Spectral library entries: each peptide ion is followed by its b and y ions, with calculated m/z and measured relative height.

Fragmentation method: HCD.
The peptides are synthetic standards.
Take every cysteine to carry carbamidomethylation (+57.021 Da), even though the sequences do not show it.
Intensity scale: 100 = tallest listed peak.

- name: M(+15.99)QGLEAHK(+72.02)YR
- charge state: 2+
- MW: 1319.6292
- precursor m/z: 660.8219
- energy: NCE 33
1) 175.119; 20 [y1]
2) 276.101; 27 [b2]
3) 333.123; 24 [b3]
4) 338.182; 24 [y2]
5) 373.701; 4 [y5^2]
6) 438.222; 3 [y6^2]
7) 446.207; 5 [b4]
8) 494.764; 4 [y7^2]
9) 523.275; 13 [y8^2]
10) 538.298; 29 [y3]
11) 575.249; 4 [b5]
12) 587.304; 5 [y9^2]
13) 646.286; 3 [b6]
14) 675.357; 43 [y4]
15) 746.394; 54 [y5]
16) 783.345; 3 [b7]
17) 875.437; 58 [y6]
18) 983.461; 3 [b8]
19) 988.521; 24 [y7]
20) 1045.542; 100 [y8]
21) 1173.601; 10 [y9]
//

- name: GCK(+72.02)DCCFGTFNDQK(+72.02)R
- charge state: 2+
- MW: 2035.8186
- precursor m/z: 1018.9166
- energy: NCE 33
1) 175.119; 41 [y1]
2) 375.235; 12 [y2]
3) 418.175; 7 [b3]
4) 503.294; 43 [y3]
5) 533.202; 13 [b4]
6) 618.321; 18 [y4]
7) 732.363; 33 [y5]
8) 879.432; 35 [y6]
9) 980.480; 25 [y7]
10) 1037.501; 100 [y8]
11) 1184.569; 52 [y9]
12) 1619.658; 18 [y12]
//

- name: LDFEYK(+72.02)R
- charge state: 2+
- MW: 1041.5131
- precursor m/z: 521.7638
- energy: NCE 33
1) 175.119; 31 [y1]
2) 229.118; 31 [b2]
3) 375.235; 15 [y2]
4) 376.187; 2 [b3]
5) 407.708; 4 [y5^2]
6) 505.229; 2 [b4]
7) 538.298; 73 [y3]
8) 667.341; 56 [y4]
9) 814.409; 100 [y5]
10) 929.436; 80 [y6]
//

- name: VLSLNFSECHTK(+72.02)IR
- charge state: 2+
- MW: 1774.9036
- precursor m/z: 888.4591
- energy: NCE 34
1) 175.119; 100 [y1]
2) 213.160; 62 [b2]
3) 288.203; 19 [y2]
4) 300.192; 54 [b3]
5) 488.319; 25 [y3]
6) 589.367; 56 [y4]
7) 674.387; 19 [b6]
8) 726.426; 58 [y5]
//

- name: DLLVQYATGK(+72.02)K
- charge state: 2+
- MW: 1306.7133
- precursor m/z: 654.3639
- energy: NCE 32
1) 147.113; 28 [y1]
2) 229.118; 100 [b2]
3) 342.202; 65 [b3]
4) 347.229; 8 [y2]
5) 404.250; 13 [y3]
6) 434.232; 10 [y7^2]
7) 441.271; 6 [b4]
8) 505.298; 9 [y4]
9) 569.329; 8 [b5]
10) 576.335; 22 [y5]
11) 732.393; 2 [b6]
12) 739.398; 43 [y6]
13) 867.457; 34 [y7]
14) 966.525; 27 [y8]
15) 1079.609; 7 [y9]
//

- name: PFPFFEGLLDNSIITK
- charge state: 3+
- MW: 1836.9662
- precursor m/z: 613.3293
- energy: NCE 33
1) 147.113; 15 [y1]
2) 245.128; 51 [b2]
3) 248.160; 38 [y2]
4) 342.181; 7 [b3]
5) 361.245; 33 [y3]
6) 474.329; 10 [y4]
7) 489.250; 31 [b4]
8) 561.361; 17 [y5]
9) 636.318; 26 [b5]
10) 675.404; 32 [y6]
11) 765.361; 7 [b6]
12) 790.430; 100 [y7]
13) 822.382; 45 [b7]
14) 903.515; 53 [y8]
15) 935.466; 18 [b8]
16) 1016.599; 2 [y9]
17) 1073.620; 14 [y10]
18) 1364.652; 2 [b12]
//

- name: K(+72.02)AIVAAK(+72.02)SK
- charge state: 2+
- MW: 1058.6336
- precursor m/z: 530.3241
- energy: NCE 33
1) 147.113; 27 [y1]
2) 234.145; 16 [y2]
3) 272.160; 78 [b2]
4) 385.245; 72 [b3]
5) 434.261; 23 [y3]
6) 484.313; 6 [b4]
7) 505.298; 31 [y4]
8) 555.350; 6 [b5]
9) 576.335; 66 [y5]
10) 626.387; 4 [b6]
11) 675.404; 85 [y6]
12) 788.488; 100 [y7]
13) 859.525; 43 [y8]
//

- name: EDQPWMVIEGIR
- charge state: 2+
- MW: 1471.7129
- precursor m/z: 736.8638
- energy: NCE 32
1) 175.119; 100 [y1]
2) 245.077; 18 [b2]
3) 288.203; 33 [y2]
4) 345.224; 23 [y3]
5) 373.135; 41 [b3]
6) 409.234; 19 [y7^2]
7) 474.267; 26 [y4]
8) 502.273; 6 [y8^2]
9) 550.800; 45 [y9^2]
10) 587.351; 26 [y5]
11) 672.342; 24 [y11^2]
12) 686.420; 41 [y6]
13) 817.460; 34 [y7]
14) 1003.539; 9 [y8]
15) 1100.592; 82 [y9]
16) 1298.609; 25 [b11]
//

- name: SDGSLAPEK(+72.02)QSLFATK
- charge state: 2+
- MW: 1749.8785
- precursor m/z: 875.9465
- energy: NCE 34
1) 147.113; 40 [y1]
2) 203.066; 10 [b2]
3) 248.160; 11 [y2]
4) 260.088; 16 [b3]
5) 319.198; 9 [y3]
6) 347.120; 12 [b4]
7) 460.204; 11 [b5]
8) 466.266; 15 [y4]
9) 579.350; 7 [y5]
10) 610.830; 25 [y10^2]
11) 666.382; 17 [y6]
12) 794.441; 11 [y7]
13) 994.557; 17 [y8]
14) 1123.599; 8 [y9]
15) 1220.652; 100 [y10]
16) 1291.689; 22 [y11]
//

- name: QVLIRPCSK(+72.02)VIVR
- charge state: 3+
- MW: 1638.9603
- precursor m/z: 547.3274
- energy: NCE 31
1) 175.119; 100 [y1]
2) 228.134; 20 [b2]
3) 274.187; 9 [y2]
4) 341.218; 8 [b3]
5) 387.248; 3 [y6^2]
6) 387.271; 15 [y3]
7) 486.340; 18 [y4]
8) 686.456; 5 [y5]
9) 733.432; 10 [b12^2]
10) 773.488; 2 [y6]
//